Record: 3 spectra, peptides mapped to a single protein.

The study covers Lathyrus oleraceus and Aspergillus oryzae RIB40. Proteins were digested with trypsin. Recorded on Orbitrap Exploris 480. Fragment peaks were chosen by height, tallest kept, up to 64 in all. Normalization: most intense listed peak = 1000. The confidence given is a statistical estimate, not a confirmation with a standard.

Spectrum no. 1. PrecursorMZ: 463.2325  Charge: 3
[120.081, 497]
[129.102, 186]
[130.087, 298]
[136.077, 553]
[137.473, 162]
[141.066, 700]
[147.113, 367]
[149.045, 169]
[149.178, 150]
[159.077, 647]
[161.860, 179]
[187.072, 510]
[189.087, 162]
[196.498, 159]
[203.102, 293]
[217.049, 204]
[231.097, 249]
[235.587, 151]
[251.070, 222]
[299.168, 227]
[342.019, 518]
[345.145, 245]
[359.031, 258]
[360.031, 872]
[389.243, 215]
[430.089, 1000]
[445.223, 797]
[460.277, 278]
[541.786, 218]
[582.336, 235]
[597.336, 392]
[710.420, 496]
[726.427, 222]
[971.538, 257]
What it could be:
* ADTENFIHAIEK - almost certain, 99%
Ion assignments: a_2+ = 159.08; b_2+ = 187.07; immonium F = 120.08; y_6+ = 710.42; y_5+ = 597.34; y_1+ = 147.11; y_1-NH3+ = 130.09; y_4+ = 460.28; y_8+ = 971.54; y_5++ = 299.17; y_9-H2O++ = 541.79; y_3+ = 389.24; y_1-H2O+ = 129.10

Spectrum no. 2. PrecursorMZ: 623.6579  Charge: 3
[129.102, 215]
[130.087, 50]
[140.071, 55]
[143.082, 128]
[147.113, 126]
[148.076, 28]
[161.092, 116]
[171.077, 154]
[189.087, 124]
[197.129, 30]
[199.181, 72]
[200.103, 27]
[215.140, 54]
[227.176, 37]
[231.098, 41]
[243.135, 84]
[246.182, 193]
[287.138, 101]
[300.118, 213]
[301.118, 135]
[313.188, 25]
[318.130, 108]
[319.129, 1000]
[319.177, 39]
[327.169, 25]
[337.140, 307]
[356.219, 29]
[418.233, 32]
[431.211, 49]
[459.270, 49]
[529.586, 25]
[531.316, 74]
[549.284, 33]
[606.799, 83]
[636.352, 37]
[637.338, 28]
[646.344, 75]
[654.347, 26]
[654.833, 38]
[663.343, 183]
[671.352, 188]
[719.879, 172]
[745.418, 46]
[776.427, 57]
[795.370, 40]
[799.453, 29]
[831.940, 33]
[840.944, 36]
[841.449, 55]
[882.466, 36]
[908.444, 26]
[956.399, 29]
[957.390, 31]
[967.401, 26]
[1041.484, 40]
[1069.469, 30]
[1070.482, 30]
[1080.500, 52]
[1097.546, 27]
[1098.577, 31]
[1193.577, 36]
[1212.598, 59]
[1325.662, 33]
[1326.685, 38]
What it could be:
* STEIILDTNHVDIGDVK - almost certain, 99%
Ion assignments: y_1-H2O+ = 129.10; b_3-H2O+ = 300.12; y_2+ = 246.18; y_12++ = 663.34; y_13++ = 719.88; b_2-H2O+ = 171.08; y_1+ = 147.11; b_2+ = 189.09; a_2+ = 161.09; b_3+ = 318.13; y_11++ = 606.80; y_6+ = 646.34; y_5+ = 531.32; y_11+ = 1212.60; y_14++ = 776.43; y_15++ iso1 = 841.45; y_1-NH3+ = 130.09; b_4+ = 431.21; y_7+ = 745.42; y_12-NH3++ = 654.83; y_8+ = 882.47; y_15++ = 840.94; y_12+ = 1325.66; y_10++ = 549.28; y_15-H2O++ = 831.94; y_4+ = 418.23; internal EII = 356.22; y_10+ = 1097.55

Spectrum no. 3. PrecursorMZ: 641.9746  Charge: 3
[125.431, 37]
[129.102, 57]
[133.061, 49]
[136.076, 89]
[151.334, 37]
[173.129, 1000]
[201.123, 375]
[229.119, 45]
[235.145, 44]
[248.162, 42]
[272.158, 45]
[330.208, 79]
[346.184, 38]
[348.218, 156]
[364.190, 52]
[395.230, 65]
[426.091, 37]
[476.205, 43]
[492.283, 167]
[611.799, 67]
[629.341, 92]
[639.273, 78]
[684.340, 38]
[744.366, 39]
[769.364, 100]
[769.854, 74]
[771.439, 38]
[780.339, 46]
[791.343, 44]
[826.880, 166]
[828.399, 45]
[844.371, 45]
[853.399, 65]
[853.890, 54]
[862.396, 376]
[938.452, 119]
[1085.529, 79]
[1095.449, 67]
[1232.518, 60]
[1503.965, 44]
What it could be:
* SLADSVEHFGHDHPFTK - highly likely, 90%
Ion assignments: a_2+ = 173.13; y_15++ = 862.40; b_2+ = 201.12; y_4+ = 492.28; y_14++ = 826.88; y_8+ = 938.45; y_13++ = 769.36; y_5+ = 629.34; y_9+ = 1085.53; b_12-H2O++ = 639.27; y_10++ = 611.80; y_3+ = 395.23; y_15-H2O++ = 853.40; y_1-H2O+ = 129.10; y_15-NH3++ = 853.89; internal VE = 229.12; b_3+ = 272.16; y_2+ = 248.16; y_6+ = 744.37

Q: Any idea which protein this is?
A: Leucine aminopeptidase 2 (AO090011000940, Q2TZ99, Aspergillus oryzae).

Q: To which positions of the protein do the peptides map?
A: STEIILDTNHVDIGDVK (54-70), ADTENFIHAIEK (240-251), SLADSVEHFGHDHPFTK (351-367).

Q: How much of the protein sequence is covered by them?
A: Sequence coverage: 46/615 residues, 7%.